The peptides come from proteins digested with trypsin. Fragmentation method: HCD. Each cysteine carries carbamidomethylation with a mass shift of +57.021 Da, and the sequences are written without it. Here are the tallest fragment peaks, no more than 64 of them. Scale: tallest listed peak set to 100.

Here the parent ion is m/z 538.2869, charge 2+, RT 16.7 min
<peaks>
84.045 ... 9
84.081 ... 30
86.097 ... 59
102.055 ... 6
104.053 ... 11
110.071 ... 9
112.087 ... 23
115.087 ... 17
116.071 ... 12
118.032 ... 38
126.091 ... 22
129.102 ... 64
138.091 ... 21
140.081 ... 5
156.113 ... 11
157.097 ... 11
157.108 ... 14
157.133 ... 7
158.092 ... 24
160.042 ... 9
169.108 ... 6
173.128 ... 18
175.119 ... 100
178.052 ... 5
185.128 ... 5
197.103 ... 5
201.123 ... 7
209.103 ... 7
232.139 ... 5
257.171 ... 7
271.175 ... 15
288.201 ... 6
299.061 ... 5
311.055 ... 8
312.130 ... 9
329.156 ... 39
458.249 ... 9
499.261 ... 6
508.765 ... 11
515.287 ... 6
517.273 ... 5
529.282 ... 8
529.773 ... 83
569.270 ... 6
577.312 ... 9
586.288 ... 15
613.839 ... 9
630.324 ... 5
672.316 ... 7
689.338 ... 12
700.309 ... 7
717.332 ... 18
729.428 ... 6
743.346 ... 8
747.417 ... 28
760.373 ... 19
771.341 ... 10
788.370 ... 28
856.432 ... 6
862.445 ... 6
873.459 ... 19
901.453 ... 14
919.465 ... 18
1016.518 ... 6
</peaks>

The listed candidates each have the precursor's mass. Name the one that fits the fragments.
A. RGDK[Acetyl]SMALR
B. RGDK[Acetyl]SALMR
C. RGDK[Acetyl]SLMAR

A, RGDK[Acetyl]SMALR. b and y ion matches: 12 for A, 9 for B and 9 for C.

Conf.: 90%
Fragment annotation: 86.097 [L/I immonium], 104.053 [M immonium], 112.087 [R-NH3 immonium], 126.091 [K(ac)-NH3 immonium], 157.108 [y_1-H2O], 157.133 [int. AL-CO], 158.092 [y_1-NH3], 175.119 [y_1], 185.128 [int. AL], 197.103 [b_2-NH3], 271.175 [y_2-NH3], 288.201 [y_2], 312.130 [b_3-NH3], 329.156 [b_3], 499.261 [b_4], 529.282 [prec-H2O 2+], 529.773 [prec-NH3 2+], 569.270 [b_5-NH3], 577.312 [y_5], 586.288 [b_5], 689.338 [a_6], 700.309 [b_6-NH3], 717.332 [b_6], 747.417 [y_6], 760.373 [a_7], 771.341 [b_7-NH3], 788.370 [b_7], 862.445 [y_7], 873.459 [a_8], 901.453 [b_8], 919.465 [y_8]